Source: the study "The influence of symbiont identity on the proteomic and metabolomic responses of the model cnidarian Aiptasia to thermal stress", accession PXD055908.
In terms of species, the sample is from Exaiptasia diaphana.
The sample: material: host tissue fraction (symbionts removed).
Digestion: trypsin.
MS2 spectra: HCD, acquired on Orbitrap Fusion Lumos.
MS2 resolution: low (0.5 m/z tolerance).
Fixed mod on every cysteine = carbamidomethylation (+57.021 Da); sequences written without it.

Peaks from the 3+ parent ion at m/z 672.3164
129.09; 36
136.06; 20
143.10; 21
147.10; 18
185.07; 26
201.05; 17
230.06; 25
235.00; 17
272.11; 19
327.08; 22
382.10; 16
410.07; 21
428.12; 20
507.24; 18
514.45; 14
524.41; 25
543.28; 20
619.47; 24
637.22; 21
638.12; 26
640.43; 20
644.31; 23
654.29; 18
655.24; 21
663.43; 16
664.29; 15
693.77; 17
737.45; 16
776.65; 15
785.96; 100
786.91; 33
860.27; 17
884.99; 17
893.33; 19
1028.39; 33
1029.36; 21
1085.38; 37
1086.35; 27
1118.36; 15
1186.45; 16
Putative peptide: DNGGTPSLSTGPATDHTTGTK
Certainty: 99%
Calculated mass: 2013.9239 Da
Mass error: +1.7 ppm
Protein's organism: Exaiptasia diaphana
Measured neutral mass: 2013.927 Da
Fragment assignments:
y1-H2O 129.09
y1 147.10
b2 230.06
b4-NH3 327.08
b5-NH3 428.12
y5 507.24
y16^3 524.41
y11^2 543.28
y13^2 637.22
y6 644.31
y14^2 693.77
y15^2 737.45
y16^2 785.96
y8 860.27
y19^2 893.33
y10 1028.39
y10 13C 1029.36
y11 1085.38
y11 13C 1086.35
y12 1186.45